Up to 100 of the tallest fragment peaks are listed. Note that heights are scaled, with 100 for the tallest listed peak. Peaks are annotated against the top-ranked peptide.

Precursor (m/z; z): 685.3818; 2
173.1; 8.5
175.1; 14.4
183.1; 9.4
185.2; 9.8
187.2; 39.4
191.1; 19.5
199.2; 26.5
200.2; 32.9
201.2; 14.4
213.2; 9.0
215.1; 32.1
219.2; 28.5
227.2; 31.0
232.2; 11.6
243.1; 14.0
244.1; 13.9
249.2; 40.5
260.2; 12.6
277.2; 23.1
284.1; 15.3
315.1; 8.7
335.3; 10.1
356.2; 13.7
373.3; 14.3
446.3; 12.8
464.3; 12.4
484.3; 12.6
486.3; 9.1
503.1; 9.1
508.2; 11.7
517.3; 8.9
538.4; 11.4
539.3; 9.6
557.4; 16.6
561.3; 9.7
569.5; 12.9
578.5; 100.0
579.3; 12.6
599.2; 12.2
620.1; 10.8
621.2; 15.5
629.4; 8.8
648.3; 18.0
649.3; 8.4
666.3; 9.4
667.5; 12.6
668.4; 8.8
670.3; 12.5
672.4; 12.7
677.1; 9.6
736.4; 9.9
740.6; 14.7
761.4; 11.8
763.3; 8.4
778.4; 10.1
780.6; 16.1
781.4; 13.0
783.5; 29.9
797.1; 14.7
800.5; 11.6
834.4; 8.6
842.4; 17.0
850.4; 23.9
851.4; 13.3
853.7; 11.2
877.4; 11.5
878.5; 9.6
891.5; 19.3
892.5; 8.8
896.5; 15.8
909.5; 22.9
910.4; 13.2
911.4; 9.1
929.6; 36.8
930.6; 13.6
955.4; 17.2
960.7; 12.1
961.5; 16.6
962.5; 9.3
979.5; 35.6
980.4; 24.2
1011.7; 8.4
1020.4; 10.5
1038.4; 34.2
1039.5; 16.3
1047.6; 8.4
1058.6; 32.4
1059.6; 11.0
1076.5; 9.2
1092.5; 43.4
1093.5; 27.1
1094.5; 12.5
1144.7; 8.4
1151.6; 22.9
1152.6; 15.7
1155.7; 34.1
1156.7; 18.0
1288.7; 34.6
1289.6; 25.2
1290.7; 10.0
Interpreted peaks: 260.2 [y2 +LK] | 373.3 [y3 +L] | 486.3 [y4 +L] | 557.4 [y5 +A] | 672.4 [y6 +D] | 800.5 [y7 +Q] | 929.6 [y8 +E] | 1058.6 [y9 +E] | 1155.7 [y10 +P] | 578.5 [y10++] | 215.1 [b2 +LT] | 979.5 [b9-H2O] | 1092.5 [b10-H2O] | 187.2 [a2] | 284.1 [a3] | 930.6 [y8 M+1] | 980.4 [b9-H2O M+1] | 1059.6 [y9 M+1] | 1156.7 [y10 M+1]
Proposed peptide: LTPEEQDALLLK
Match probability: 99%
Mods: none; Elemental formula: C61H104N14O21; Monoisotopic mass: 1368.7500 Da; Precursor error: -0.7 ppm; Explained intensity: 30%; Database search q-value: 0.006; Residues the ladder does not order: L1-T2, L11-K12

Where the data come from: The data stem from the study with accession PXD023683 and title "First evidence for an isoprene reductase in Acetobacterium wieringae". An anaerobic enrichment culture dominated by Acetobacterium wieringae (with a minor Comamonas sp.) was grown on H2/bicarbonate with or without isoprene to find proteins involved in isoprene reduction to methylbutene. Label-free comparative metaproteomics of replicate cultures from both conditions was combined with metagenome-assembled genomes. The sample: organism: enrichment culture (Acetobacterium wieringae and Comamonas sp.); material: cells; medium: H2/bicarbonate minimal medium; treatment: isoprene; time: 10 days. The digesting enzyme was trypsin. Instrument: Orbitrap Fusion Lumos (fragmentation by HCD). Expect fragment mass errors of up to 0.5 m/z.